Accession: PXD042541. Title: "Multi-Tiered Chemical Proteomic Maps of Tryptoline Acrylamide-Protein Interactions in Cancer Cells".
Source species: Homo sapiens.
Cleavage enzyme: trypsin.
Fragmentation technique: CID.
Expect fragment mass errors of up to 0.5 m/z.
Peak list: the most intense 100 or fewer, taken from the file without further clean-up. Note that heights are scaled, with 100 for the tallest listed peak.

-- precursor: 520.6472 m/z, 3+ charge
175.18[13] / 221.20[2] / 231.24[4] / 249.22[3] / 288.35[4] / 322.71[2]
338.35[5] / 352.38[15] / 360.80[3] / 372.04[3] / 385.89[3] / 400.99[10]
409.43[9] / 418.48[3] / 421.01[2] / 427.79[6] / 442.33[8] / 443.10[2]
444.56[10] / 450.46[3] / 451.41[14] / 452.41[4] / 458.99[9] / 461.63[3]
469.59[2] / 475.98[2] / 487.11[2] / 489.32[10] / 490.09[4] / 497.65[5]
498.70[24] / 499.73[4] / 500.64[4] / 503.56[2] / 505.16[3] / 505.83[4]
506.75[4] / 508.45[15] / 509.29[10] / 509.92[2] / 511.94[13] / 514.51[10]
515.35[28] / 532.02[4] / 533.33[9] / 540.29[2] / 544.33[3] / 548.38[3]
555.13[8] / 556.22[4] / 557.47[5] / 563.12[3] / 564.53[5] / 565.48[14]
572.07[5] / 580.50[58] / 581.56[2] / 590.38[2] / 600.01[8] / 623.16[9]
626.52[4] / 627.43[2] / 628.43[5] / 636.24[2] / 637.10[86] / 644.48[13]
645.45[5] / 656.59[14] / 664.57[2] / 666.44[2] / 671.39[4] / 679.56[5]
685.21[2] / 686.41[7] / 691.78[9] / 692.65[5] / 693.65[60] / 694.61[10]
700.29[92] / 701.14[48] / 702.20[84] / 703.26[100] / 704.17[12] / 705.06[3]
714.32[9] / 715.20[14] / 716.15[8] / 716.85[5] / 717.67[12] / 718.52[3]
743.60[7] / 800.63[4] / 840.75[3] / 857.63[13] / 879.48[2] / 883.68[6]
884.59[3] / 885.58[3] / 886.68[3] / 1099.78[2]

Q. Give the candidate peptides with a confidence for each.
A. (+304.21)-RLENVENLLR
How sure: confident

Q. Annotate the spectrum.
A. y1 (175.18), y2 (288.35), b3++ (352.38), b4++ (409.43), b5++ (458.99), b6-H2O++ (514.51), y4 (515.35), b7++ (580.50), b8++ (637.10), y5 (644.48), y5 13C (645.45), b9++ (693.65), b3 (703.26), b3 13C (704.17), y6 (743.60), y7 (857.63), y9 (1099.78)

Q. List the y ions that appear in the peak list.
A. y1, y2, y4, y5, y6, y7 and y9.

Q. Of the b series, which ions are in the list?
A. b3, b4, b5, b7, b8 and b9.